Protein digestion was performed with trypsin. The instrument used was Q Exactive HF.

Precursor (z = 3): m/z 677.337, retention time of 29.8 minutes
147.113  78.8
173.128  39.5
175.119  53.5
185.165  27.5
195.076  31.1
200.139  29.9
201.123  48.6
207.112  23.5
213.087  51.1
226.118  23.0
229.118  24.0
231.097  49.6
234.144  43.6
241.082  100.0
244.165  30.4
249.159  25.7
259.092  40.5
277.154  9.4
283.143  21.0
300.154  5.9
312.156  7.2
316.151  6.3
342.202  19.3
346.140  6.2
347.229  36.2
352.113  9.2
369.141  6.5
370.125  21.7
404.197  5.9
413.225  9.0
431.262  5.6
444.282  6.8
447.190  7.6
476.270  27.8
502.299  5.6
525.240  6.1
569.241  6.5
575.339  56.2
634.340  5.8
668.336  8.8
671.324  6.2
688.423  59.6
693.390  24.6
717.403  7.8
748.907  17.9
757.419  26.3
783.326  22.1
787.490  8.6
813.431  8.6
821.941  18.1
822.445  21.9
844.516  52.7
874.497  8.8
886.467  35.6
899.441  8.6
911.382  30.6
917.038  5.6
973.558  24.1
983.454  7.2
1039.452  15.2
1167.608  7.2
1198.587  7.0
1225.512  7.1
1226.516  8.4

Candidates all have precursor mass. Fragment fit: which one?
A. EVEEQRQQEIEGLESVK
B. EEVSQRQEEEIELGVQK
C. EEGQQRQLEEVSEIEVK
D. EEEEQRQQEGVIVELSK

D

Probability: 0.99
Labelled peaks:
147.113,y1
173.128,int(LS-CO)
201.123,int(LS)
229.118,int(VE)
231.097,a2
234.144,y2
241.082,b2-H2O
259.092,b2
342.202,int(IVE)
347.229,y3
370.125,b3-H2O
413.225,int(QRQ)
476.270,y4
575.339,y5
688.423,y6
693.390,y12 2+
748.907,y13-NH3 2+
757.419,y13 2+
783.326,b6-H2O
787.490,y7
813.431,y14-NH3 2+
821.941,y14 2+
822.445,y14 2+ isotope
844.516,y8
886.467,y15 2+
911.382,b7-H2O
973.558,y9
1225.512,b10-H2O
1226.516,b10-H2O isotope